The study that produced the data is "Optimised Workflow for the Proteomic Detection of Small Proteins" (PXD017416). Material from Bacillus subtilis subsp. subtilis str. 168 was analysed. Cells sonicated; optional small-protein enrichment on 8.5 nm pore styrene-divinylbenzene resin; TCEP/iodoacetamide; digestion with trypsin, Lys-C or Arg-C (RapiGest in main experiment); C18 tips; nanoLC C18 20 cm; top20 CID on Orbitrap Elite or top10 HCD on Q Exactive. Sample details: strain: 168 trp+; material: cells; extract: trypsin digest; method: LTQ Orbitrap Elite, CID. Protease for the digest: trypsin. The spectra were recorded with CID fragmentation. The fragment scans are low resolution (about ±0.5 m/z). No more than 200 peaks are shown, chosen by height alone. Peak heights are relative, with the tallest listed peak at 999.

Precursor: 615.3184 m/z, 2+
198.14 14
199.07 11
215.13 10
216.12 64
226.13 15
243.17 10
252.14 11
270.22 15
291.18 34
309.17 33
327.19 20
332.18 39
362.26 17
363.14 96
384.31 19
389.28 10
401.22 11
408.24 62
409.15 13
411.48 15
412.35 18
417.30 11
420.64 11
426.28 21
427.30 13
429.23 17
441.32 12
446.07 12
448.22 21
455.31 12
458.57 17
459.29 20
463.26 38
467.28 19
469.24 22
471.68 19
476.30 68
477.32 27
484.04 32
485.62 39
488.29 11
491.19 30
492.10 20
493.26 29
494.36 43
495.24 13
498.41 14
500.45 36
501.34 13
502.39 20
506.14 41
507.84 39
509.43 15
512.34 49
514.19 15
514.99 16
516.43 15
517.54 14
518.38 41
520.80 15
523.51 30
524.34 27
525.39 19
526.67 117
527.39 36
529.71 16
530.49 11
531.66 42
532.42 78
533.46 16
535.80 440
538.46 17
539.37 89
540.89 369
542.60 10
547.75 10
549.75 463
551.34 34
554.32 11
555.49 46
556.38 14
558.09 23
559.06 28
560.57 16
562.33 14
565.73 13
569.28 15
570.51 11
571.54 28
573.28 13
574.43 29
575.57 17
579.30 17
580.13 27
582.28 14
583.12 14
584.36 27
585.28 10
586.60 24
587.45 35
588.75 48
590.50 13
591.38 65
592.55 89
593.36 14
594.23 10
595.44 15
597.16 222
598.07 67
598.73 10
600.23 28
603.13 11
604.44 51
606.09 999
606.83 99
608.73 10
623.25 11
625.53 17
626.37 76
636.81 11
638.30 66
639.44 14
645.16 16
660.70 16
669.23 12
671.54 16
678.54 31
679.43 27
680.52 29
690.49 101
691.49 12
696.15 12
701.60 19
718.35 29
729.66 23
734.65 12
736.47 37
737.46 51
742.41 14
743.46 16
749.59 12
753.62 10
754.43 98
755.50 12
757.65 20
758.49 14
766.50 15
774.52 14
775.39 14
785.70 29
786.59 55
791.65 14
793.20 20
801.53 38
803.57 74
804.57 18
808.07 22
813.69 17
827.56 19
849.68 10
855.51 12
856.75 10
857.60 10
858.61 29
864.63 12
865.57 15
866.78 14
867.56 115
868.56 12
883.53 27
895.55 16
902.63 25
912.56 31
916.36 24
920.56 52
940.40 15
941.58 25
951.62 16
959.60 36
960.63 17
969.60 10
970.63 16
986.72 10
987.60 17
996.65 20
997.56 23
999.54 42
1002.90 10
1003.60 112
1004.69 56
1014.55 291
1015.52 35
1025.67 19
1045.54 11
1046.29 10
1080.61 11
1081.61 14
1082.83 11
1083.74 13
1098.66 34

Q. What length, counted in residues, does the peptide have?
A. Residue count: 11.

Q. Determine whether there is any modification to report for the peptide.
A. No, there is none to report.

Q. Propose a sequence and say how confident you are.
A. SQFLQNGHSVL
Estimated probability: 99%

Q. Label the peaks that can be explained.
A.
y5 512.34
y6 626.37
y7 754.43
y8 867.56
y9 1014.55
b2 216.12
b3 363.14
b4 476.30
b5 604.44
b6 718.35
b8 912.56
b9 999.54
b10 1098.66
b10 2+ 549.75
y5-H2O 494.36
y7-H2O 736.47
y9-NH3 997.56
b10-H2O 2+ 540.89
parent-H2O 2+ 606.09
b4 isotope 477.32
y5-H2O isotope 495.24
y7 isotope 755.50
y8 isotope 868.56
y9 isotope 1015.52

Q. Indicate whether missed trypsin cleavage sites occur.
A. Count: 0.

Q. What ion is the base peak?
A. The ion parent-H2O 2+ gives the peak at m/z 606.09; it corresponds to the whole peptide after loss of water.

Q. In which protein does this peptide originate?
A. Leucine dehydrogenase (yqiT, P54531), residues 351 to 361.